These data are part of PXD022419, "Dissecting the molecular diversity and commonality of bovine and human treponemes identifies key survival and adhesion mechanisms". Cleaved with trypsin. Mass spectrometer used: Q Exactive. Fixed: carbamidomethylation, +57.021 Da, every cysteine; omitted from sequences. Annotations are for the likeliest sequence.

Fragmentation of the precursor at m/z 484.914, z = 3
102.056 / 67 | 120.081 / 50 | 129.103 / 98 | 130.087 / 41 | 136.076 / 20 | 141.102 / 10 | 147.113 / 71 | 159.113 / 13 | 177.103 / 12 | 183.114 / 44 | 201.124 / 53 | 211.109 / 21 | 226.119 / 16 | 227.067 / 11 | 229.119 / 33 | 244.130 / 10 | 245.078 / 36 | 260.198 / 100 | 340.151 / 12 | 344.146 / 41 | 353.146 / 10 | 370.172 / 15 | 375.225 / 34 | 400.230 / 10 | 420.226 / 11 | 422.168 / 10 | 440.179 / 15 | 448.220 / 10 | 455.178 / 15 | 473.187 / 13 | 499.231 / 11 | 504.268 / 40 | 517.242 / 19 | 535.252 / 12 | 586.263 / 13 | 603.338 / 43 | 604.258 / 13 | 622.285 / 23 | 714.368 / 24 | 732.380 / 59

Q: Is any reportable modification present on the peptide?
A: No, none to report.

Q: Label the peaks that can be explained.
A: y1+ +K (147.113); y2+ +L (260.198); y3+ +D (375.225); y4+ +E (504.268); y5+ +V (603.338); y6+ +E (732.380); b2+ +DK (244.130); b4+ +GF (448.220); b5+ +S (535.252); b6+ +S (622.285); y1-H2O+ (129.103); y1-NH3+ (130.087); y6-H2O+ (714.368); b2-H2O+ (226.119); b5-H2O+ (517.242); a4+ (420.226); int(VE-CO) (201.124); int(VE-H2O) (211.109); int(ED-H2O) (227.067); int(VE) (229.119); int(ED) (245.078); int(VED) (344.146); int(EVED) (473.187); E immonium (102.056); F immonium (120.081)

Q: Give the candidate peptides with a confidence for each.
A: DKGFSSVEVEDLK (prob. 0.99)

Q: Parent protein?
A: Uncharacterized protein (HMPREF9195_01967, A0AA87TEH4, Treponema medium), residues 84 to 96.

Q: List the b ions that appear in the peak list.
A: b2, b4, b5 and b6.